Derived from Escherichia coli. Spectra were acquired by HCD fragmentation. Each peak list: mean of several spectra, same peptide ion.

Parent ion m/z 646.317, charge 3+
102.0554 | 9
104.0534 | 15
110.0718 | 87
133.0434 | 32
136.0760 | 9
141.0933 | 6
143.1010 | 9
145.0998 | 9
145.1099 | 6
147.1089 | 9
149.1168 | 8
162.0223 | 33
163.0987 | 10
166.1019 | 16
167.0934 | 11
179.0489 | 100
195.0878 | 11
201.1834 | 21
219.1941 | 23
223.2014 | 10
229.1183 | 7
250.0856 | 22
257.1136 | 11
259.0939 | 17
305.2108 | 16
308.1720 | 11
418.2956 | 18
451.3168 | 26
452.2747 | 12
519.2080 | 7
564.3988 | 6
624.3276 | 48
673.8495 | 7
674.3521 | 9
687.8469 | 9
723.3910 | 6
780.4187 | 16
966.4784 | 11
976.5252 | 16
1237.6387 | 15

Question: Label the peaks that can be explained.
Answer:
  179.0489 y1 +C[+57.0215]
  250.0856 y2 +A
  452.2747 b1 +[+304.2054]-F
  624.3276 b3 +GD
  723.3910 b4 +V
  780.4187 b5 +G
  966.4784 b7 +AD
  1237.6387 b10 +TLG
  687.8469 b11 2+ +H
  167.0934 internal-GH-CO
  195.0878 internal-GH
  308.1720 internal-LGH
  102.0554 imm(E)
  110.0718 imm(H)
  133.0434 imm(C(cam))
  305.2108 cleaved tag

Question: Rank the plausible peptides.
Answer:
* [+304.2054]-FGDVGADTLGHIAEAC[+57.0215] (99%)